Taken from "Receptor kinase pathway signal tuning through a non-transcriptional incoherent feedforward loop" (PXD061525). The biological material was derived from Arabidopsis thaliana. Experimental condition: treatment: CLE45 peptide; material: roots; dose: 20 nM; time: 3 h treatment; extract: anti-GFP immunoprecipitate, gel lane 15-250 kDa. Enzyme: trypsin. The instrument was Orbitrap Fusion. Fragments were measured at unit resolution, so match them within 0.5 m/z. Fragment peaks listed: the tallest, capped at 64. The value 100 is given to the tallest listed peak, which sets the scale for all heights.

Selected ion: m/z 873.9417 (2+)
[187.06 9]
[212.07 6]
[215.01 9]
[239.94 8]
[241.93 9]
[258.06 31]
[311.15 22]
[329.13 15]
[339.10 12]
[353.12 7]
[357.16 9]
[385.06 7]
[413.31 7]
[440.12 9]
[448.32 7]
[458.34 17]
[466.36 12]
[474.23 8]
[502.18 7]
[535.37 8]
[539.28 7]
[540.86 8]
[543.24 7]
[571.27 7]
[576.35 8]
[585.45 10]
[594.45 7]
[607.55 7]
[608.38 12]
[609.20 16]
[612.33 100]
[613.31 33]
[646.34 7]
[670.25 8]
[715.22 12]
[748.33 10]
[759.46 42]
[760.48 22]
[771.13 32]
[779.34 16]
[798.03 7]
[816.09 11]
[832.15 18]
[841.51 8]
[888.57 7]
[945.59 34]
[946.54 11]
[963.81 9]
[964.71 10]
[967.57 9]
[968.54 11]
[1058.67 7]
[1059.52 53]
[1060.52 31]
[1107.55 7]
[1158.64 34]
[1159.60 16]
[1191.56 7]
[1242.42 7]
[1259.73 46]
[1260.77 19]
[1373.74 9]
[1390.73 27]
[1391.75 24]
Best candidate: EGAVMTVNGEFPGPTIK [99%]
Modified residues: none
Elemental formula: C77H123N19O25S
Calculated monoisotopic mass: 1745.8658 Da
Precursor mass error: +1.7 ppm
Bonds covered: 11 of 16
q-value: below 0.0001
Measured neutral mass: 1745.869 Da
Fragment assignments:
612.33 y_6
1059.52 y_10
1259.73 y_12
759.46 y_7
945.59 y_9
1158.64 y_11
613.31 y_6 M+1
1060.52 y_10 M+1
258.06 b_3
1390.73 y_13
1391.75 y_13 M+1
760.48 y_7 M+1
1260.77 y_12 M+1
458.34 y_4
1159.60 y_11 M+1
329.13 a_4
339.10 b_4-18
946.54 y_9 M+1
357.16 b_4
1373.74 y_13-17
187.06 b_2
670.25 b_7-18
571.27 b_6-18
1107.55 a_11
888.57 y_8
594.45 y_6-18